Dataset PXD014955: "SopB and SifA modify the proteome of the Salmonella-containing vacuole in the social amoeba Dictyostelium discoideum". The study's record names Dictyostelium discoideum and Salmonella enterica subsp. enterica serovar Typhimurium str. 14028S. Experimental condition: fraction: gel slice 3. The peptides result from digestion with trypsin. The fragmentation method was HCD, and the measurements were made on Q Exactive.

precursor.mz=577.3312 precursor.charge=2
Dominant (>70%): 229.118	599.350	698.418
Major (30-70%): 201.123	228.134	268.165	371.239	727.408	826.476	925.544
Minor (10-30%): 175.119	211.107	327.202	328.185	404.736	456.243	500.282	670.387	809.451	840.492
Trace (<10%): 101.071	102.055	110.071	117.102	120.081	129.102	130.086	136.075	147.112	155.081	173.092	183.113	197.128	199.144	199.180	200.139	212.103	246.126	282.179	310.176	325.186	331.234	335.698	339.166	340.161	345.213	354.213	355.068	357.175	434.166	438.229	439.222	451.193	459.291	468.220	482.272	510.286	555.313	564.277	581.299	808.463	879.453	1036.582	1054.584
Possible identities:
1) VEVQVVEPVR (confidence 0.99)
Modifications: none
Chemical formula: C51H88N14O16
Theoretical neutral mass: 1152.6503 Da
Error: -2.1 ppm
Intensity explained: 76%
From protein: Major vault protein beta (mvpB, P54659)
Protein positions: 163-172
Protein's organism: Dictyostelium discoideum
Order not fixed by the main ion series: P8-V9
Ion assignments:
* 101.07 = immonium Q
* 102.06 = immonium E
* 175.12 = y1
* 197.13 = int. PV
* 199.14 = int. VV
* 200.14 = int. VQ-CO
* 201.12 = a2
* 211.11 = b2-H2O
* 228.13 = int. VQ
* 229.12 = b2
* 310.18 = b3-H2O
* 327.20 = int. VQV
* 328.19 = b3
* 339.17 = int. EVQ-H2O
* 354.21 = y3-NH3
* 357.18 = int. EVQ
* 371.24 = y3
* 404.74 = y7-H2O++
* 438.23 = b4-H2O
* 439.22 = b4-NH3
* 456.24 = b4
* 482.27 = y4-H2O
* 500.28 = y4
* 555.31 = b5
* 599.35 = y5
* 698.42 = y6
* 808.46 = y7-H2O
* 809.45 = y7-NH3
* 826.48 = y7
* 925.54 = y8
* 1036.58 = y9-H2O
* 1054.58 = y9